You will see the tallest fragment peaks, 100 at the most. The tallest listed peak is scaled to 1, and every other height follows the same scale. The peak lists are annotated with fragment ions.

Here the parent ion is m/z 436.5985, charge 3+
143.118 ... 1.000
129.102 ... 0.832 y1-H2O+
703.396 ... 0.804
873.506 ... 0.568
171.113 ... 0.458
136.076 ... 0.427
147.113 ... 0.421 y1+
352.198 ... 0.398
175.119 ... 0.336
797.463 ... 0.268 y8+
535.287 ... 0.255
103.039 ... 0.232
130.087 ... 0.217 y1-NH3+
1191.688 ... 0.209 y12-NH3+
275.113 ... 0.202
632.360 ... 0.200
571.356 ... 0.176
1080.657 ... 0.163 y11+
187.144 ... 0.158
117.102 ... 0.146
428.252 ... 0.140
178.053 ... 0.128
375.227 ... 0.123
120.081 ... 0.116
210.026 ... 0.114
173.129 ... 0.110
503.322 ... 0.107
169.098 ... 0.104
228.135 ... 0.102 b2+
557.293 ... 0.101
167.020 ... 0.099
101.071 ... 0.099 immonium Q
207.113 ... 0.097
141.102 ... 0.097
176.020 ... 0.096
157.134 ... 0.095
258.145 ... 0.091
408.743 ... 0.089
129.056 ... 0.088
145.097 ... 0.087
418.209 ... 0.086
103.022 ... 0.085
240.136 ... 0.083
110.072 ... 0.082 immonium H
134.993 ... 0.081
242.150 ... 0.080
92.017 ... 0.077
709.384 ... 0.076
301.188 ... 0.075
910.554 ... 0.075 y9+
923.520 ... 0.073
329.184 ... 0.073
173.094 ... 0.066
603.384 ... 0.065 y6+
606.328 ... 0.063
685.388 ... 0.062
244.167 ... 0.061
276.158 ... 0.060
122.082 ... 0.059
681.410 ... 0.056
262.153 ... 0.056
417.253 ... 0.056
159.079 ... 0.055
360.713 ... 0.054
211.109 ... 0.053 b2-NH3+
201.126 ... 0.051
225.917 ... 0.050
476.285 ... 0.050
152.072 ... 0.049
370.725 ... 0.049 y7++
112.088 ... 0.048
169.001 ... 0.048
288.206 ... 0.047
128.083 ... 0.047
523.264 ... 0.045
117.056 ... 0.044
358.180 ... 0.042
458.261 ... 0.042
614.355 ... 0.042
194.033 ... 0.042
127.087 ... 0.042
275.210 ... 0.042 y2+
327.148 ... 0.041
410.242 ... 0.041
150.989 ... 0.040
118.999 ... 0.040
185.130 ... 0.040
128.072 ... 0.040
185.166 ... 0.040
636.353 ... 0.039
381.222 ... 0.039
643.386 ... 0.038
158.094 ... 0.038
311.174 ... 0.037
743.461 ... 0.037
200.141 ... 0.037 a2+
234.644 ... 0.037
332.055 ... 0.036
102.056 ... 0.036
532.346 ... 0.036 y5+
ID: VQGLIGHASAVKK 99%
Molecular formula: C58H102N18O16
Precursor error: +1.2 ppm
Share of listed intensity explained: 22%
Bond coverage: 8 of 12
From protein: Protein transport protein SEC23 (SEC23, P15303)
Residues: 414-426
Taxon: Saccharomyces cerevisiae
Precursor neutral mass: 1306.774 Da

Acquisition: Species in the dataset: Chlamydomonas reinhardtii and Saccharomyces cerevisiae. The digesting enzyme was trypsin. Analysis was carried out on Q Exactive HF. Fragments with a clear isotope pattern were recalculated as singly charged ions.